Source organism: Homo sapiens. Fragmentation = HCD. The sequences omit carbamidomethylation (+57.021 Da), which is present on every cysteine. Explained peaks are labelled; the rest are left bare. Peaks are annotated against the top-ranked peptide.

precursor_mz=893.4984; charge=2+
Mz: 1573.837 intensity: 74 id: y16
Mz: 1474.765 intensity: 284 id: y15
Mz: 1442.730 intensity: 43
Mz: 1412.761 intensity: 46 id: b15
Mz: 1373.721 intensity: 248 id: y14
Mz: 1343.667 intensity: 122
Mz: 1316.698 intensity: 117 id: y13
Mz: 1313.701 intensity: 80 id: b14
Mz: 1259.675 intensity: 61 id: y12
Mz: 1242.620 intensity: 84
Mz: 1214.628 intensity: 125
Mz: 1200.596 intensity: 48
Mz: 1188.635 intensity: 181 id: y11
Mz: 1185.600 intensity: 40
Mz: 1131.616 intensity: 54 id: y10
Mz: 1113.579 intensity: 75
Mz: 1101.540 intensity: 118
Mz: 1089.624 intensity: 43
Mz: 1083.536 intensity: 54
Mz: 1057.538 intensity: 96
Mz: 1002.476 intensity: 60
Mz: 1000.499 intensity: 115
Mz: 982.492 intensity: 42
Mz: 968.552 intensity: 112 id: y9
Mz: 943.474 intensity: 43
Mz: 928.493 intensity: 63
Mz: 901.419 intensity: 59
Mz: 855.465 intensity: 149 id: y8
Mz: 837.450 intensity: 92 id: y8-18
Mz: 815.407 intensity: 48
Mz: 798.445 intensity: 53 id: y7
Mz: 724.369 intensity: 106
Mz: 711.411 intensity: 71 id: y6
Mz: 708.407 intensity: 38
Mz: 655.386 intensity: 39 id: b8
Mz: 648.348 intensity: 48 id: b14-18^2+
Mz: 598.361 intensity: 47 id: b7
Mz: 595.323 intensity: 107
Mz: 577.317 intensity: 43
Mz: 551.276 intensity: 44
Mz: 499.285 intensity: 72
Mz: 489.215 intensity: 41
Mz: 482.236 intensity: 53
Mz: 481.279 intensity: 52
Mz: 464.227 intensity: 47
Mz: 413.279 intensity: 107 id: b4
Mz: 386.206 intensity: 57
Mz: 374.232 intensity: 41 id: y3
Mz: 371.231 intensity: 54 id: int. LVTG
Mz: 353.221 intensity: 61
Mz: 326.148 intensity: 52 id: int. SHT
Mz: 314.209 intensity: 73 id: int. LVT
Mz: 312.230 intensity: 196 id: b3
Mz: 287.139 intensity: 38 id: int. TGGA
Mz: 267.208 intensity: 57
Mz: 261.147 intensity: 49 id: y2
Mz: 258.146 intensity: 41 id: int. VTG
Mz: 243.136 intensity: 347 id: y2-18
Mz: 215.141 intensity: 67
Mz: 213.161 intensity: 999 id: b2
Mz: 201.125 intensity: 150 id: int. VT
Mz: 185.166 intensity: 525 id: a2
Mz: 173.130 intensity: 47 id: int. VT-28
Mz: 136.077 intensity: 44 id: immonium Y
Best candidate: VLVTGGAGYIGSHTVLEL
Confidence: 99%
Next best: none
Elemental formula: C81H132N20O25; Calculated mass: 1784.9672 Da; Mass error: +8.4 ppm; Intensity explained: 68%; Source protein: UDP-glucose 4-epimerase (GALE, Q14376); Location: 5-22; Taxon: Homo sapiens; Observed mass: 1784.982 Da